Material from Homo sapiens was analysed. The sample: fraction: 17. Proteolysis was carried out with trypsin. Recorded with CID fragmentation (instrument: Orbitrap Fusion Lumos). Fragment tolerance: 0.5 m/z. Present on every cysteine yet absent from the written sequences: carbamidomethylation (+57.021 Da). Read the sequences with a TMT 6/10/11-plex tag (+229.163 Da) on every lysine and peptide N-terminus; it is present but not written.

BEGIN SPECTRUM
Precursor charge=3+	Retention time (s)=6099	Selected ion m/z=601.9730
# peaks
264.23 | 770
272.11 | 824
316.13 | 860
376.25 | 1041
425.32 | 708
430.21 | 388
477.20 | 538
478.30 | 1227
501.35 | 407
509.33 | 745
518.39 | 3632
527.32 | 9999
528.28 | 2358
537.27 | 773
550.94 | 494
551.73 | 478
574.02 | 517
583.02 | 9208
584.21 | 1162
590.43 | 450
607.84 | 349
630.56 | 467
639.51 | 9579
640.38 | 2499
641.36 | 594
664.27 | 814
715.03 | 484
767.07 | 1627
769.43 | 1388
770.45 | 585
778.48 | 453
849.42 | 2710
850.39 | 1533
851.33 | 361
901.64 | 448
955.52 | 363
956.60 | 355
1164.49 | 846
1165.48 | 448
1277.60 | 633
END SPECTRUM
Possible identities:
- FCPSGAWELPGTPR: high, 99%
PTMs: only the fixed ones | Molecular formula: C79[13C]4H123N20[15N]O22S | Monoisotopic mass: 1802.8977 Da | Precursor mass error: -0.3 ppm | Bond coverage: 8 of 13 | Source protein: General transcription factor 3C polypeptide 2 (GTF3C2, Q8WUA4) | Neutral mass: 1802.897 Da | Order not shown by the fragments: F1-C2, P3-G5, G11-T12, P13-R14
Marked peaks: 272.11 -> y2 +PR, 430.21 -> y4 +GT, 527.32 -> y5 +P, 264.23 -> y5++, 640.38 -> y6 +L, 769.43 -> y7 +E, 955.52 -> y8 +W, 478.30 -> y8++, 537.27 -> b2 +FC, 778.48 -> b5 +PSG, 849.42 -> b6 +A, 518.39 -> b7++ +W, 1164.49 -> b8 +E, 583.02 -> b8++, 1277.60 -> b9 +L, 639.51 -> b9++, 767.07 -> b12++ +PGT, 376.25 -> y7-H2O++, 528.28 -> y5 isotope, 641.36 -> y6 isotope, 770.45 -> y7 isotope, 850.39 -> b6 isotope, 1165.48 -> b8 isotope